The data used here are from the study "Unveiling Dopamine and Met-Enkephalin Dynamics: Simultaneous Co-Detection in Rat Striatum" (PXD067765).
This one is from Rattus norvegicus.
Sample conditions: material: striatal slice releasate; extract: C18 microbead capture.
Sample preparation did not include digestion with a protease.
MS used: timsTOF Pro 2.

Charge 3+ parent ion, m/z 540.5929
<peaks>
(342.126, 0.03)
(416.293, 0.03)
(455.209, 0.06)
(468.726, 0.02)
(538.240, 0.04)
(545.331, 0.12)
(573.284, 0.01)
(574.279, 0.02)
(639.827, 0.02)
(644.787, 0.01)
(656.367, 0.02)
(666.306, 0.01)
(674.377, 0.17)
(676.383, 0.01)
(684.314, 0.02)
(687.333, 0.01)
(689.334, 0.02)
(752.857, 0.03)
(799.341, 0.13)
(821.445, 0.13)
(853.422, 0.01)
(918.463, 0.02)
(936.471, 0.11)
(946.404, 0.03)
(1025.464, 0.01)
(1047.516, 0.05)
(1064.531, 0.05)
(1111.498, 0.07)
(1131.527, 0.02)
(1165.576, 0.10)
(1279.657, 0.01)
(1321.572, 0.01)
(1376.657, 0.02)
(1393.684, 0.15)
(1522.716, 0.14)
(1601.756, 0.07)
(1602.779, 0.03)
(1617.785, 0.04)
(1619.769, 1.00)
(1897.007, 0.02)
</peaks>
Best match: PEDLTQDFEELKR (confidence 99%)
PTMs: none
Molecular formula: C70H110N18O26
Monoisotopic mass: 1618.7839 Da
Cleavages seen: 10 of 12
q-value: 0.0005
Annotation: b_3 (342.126) | y_3 (416.293) | b_4 (455.209) | b_5-H2O (538.240) | y_4 (545.331) | y_9-H2O²⁺ (574.279) | y_10²⁺ (639.827) | y_5-H2O (656.367) | b_6-H2O (666.306) | y_5 (674.377) | b_6 (684.314) | y_12-H2O²⁺ (752.857) | b_7 (799.341) | y_6 (821.445) | y_7-H2O (918.463) | y_7 (936.471) | b_8 (946.404) | y_8 (1064.531) | y_9 (1165.576) | y_11-NH3 (1376.657) | y_11 (1393.684) | y_12 (1522.716) | prec (1619.769)